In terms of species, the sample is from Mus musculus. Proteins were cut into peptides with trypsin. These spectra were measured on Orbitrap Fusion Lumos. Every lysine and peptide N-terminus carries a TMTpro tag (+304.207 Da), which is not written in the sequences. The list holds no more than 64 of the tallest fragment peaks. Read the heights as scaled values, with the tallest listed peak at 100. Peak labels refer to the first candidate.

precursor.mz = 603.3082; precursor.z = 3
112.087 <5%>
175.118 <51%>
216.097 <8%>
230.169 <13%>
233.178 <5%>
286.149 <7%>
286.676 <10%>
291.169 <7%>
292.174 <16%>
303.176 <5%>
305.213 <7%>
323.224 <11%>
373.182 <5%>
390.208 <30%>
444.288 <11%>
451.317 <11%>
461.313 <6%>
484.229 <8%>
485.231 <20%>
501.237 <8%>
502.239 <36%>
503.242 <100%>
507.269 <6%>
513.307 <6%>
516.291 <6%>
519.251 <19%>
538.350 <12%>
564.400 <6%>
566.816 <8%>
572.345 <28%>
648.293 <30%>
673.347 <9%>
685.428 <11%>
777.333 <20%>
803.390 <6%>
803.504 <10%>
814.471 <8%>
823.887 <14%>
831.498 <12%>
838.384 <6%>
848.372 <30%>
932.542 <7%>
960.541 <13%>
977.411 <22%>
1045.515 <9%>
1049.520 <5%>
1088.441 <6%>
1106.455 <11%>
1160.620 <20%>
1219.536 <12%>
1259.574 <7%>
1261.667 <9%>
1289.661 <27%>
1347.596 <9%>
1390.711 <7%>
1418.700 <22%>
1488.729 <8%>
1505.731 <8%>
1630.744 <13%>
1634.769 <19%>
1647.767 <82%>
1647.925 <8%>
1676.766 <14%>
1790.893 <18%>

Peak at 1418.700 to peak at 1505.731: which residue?
The step is 87.031; serine (S) has residue mass 87.032 and matches it.

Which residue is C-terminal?
Arginine, i.e. R.

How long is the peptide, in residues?
12 residues.

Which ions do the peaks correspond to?
- y1+ +R, 175.118
- y2+ +Q, 303.176
- y3+ +S, 390.208
- y4+ +E, 519.251
- y5+ +E, 648.293
- y6+ +E, 777.333
- y7+ +A, 848.372
- y8+ +E, 977.411
- y9+ +E, 1106.455
- y10+ +L, 1219.536
- y11+ +Q, 1347.596
- b1+ +R, 461.313
- b4+ +QLE, 831.498
- b5+ +E, 960.541
- b6++ +A, 516.291
- b7+ +E, 1160.620
- b8+ +E, 1289.661
- b9+ +E, 1418.700
- b10+ +S, 1505.731
- y2-NH3+, 286.149
- y3-NH3+, 373.182
- y4-H2O+, 501.237
- y9-H2O+, 1088.441
- b2-NH3+, 572.345
- b2-NH3++, 286.676
- b3-NH3+, 685.428
- b4-NH3+, 814.471
- a4+, 803.504
- a5+, 932.542
- a8+, 1261.667
- a9+, 1390.711
- SQ internal, 216.097
- imm. R-NH3, 112.087
- cleaved tag, 305.213

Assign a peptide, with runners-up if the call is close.
RQLEEAEEESQR
Chance of being right: 0.99
Alternatives: -

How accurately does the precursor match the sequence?
The m/z calculates to 603.3084, so the error is -0.3 ppm.